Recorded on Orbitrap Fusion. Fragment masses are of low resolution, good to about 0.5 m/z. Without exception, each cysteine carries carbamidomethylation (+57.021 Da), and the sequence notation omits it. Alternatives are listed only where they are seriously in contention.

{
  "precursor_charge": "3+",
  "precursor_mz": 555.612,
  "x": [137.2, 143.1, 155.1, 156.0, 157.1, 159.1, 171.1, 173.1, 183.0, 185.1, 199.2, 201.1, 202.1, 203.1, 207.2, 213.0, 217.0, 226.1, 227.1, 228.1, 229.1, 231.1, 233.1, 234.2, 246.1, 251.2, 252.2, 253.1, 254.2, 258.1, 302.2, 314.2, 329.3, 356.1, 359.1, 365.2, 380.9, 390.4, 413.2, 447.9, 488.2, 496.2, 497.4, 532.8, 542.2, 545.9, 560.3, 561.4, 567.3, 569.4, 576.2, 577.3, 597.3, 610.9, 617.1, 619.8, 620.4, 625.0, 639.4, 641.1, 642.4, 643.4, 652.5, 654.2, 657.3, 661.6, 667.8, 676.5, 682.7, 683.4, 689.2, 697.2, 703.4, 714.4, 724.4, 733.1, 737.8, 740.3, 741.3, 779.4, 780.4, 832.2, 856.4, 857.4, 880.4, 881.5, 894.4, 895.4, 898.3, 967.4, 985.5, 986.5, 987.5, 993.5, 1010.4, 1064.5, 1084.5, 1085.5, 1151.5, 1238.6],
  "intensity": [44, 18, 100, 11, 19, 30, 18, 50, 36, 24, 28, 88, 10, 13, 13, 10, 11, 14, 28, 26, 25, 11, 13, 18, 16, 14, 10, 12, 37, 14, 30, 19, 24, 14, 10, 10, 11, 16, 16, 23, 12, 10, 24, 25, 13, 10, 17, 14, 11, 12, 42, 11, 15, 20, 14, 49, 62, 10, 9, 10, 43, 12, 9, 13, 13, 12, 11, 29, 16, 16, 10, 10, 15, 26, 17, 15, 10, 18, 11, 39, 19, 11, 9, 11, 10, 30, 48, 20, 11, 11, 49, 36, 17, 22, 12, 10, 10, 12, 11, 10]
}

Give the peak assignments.
155.1 (y1 +K[+8.0142]), 254.2 (y2 +V), 642.4 (y6), 779.4 (y7 +H), 894.4 (y8 +D), 447.9 (y8²⁺), 993.5 (y9 +V), 497.4 (y9²⁺), 1064.5 (y10 +A), 532.8 (y10²⁺), 1151.5 (y11 +S), 576.2 (y11²⁺), 1238.6 (y12 +S), 619.8 (y12²⁺), 676.5 (y13²⁺ +L), 733.1 (y14²⁺ +L), 201.1 (b2 +EA), 314.2 (b3 +L), 137.2 (y1-H2O), 365.2 (y3-H2O), 183.0 (b2-H2O), 496.2 (b5-H2O), 173.1 (a2), 567.3 (y5-H2O or y11-H2O²⁺), 643.4 (y6 13C), 780.4 (y7 13C), 895.4 (y8 13C)

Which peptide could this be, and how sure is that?
EALLSSAVDHGSDEVK[+8.0142] (0.99)

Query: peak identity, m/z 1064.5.
The peak at m/z 1064.5 is the ion y10, which here means the last 10 residues (AVDHGSDEVK), charge 1+.

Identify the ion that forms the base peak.
m/z 155.1 is identified as y1, representing the last residue (K), charge 1+.

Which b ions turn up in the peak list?
b2 and b3.

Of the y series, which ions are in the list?
y1, y2, y6, y7, y8, y9, y10, y11, y12, y13 and y14.